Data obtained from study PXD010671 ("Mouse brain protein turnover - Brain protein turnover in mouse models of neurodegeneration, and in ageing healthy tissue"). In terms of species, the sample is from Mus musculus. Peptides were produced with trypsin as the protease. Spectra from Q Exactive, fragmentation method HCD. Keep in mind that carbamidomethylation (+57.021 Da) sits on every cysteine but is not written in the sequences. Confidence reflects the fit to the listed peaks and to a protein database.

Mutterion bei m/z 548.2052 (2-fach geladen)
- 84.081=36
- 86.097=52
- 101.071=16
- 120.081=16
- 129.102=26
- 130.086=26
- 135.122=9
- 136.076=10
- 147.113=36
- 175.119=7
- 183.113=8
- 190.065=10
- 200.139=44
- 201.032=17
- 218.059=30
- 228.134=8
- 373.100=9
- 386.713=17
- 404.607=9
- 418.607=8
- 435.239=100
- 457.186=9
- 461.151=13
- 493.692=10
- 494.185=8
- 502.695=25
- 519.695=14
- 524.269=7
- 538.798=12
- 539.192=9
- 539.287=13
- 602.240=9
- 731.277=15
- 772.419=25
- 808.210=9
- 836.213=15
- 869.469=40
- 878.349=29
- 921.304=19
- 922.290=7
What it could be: {"GCFECCIK + a sodium ion in place of a proton (+21.982 Da) (site open)": 0.90}
Neutral mass: 1094.396 Da
Fragment ions: 84.08: K-NH3 immonium, 86.10: L/I immonium, 120.08: F immonium, 129.10: y1-H2O, 130.09: y1-NH3, 147.11: y1, 190.07: a2, 218.06: b2, 519.70: y7²⁺, 731.28: y5, 836.21: b6, 878.35: y6